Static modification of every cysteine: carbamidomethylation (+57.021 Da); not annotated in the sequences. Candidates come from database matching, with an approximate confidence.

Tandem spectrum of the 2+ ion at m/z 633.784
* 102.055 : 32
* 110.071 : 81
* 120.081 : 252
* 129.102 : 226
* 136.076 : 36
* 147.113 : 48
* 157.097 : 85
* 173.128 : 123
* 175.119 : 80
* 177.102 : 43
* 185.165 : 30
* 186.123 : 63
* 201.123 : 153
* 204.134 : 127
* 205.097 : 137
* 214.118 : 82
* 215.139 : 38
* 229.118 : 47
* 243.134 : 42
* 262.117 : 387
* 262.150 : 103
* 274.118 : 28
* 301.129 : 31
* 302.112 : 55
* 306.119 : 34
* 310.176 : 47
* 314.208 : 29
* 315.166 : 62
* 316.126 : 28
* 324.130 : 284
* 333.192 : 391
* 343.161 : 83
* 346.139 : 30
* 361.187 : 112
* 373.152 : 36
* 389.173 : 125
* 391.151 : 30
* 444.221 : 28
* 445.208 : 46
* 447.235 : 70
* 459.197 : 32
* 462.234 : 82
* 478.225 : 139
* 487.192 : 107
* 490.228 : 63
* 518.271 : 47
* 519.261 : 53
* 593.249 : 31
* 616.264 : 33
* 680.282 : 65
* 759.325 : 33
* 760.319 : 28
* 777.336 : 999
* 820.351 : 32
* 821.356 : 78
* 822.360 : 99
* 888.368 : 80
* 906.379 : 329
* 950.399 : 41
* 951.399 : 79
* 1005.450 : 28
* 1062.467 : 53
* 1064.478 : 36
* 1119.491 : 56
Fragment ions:
175.12  y1 +R
262.15  y2 +S
478.23  y4 +SE
593.25  y5 +D
680.28  y6 +S
777.34  y7 +P
389.17  y7²⁺
906.38  y8 +E
1005.45  y9 +V
1062.47  y10 +G
1119.49  y11 +G
205.10  b2 +FG
262.12  b3 +G
361.19  b4 +V
490.23  b5 +E
759.33  y7-H2O
888.37  y8-H2O
177.10  a2
333.19  a4
462.23  a5
129.10  GV-CO internal
157.10  GV internal
201.12  VE-CO internal
214.12  GGV internal
229.12  VE internal
343.16  GGVE internal
102.06  imm(E)
120.08  imm(F)
Shortlist:
* FGGVEPSDSESR: 0.99
PTMs: none; Calculated monoisotopic mass: 1265.5524 Da; Share of listed intensity explained: 67%; Cleavages seen: 10 of 11; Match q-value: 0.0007; Measured neutral mass: 1265.553 Da; Peptide ends: one end was not made by the enzyme

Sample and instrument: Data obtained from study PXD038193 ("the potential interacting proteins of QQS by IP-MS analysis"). Organism: Arabidopsis thaliana. Conditions of this sample: material: anthers; time: flower stage 12-15; genotype: QQS overexpression (35S:QQS-Flag); extract: anti-FLAG immunoprecipitation. The proteins were cleaved with trypsin. Spectra were acquired by HCD fragmentation; the instrument was LTQ.